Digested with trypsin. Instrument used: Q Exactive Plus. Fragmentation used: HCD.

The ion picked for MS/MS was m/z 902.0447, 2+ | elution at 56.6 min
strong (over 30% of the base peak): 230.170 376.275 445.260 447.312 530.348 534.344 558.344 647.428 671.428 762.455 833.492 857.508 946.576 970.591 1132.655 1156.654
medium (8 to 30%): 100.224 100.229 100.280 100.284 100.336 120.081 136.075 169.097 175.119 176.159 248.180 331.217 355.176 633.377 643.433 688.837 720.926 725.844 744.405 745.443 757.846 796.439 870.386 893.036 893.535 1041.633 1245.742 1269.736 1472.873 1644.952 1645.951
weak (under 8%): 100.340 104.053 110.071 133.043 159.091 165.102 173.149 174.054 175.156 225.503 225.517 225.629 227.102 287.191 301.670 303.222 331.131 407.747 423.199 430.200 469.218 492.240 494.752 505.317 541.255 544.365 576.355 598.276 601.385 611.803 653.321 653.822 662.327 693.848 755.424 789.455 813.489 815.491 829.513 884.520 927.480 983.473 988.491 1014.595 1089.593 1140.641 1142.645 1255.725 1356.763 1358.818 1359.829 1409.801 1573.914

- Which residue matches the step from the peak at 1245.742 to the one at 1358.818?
  The spacing of 113.076 matches leucine or isoleucine (L/I), whose residue mass is 113.084.

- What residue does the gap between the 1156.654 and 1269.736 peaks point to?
  Delta = 113.082; match: leucine or isoleucine (L/I) (residue mass 113.084).

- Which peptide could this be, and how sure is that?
  1) [TMT6plex]-TNIIWLADLSAK[TMT6plex] (firm)

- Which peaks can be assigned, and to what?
  376.275 (y1 +K[TMT6plex]), 447.312 (y2 +A), 534.344 (y3 +S), 647.428 (y4 +L), 762.455 (y5 +D), 833.492 (y6 +A), 946.576 (y7 +L), 1132.655 (y8 +W), 1245.742 (y9 +I), 1358.818 (y10 +I), 1472.873 (y11 +N), 331.217 (b1 +[TMT6plex]-T), 445.260 (b2 +N), 558.344 (b3 +I), 671.428 (b4 +I), 857.508 (b5 +W), 970.591 (b6 +L), 1041.633 (b7 +A), 1156.654 (b8 +D), 1269.736 (b9 +L), 1356.763 (b10 +S), 1409.801 (b11-H2O), 303.222 (a1), 530.348 (a3), 643.433 (a4), 829.513 (a5), 893.036 (parent-H2O^2), 893.535 (parent-NH3^2), 159.091 (imm(W)), 230.170 (tag ion), 1359.829 (y10 isotope)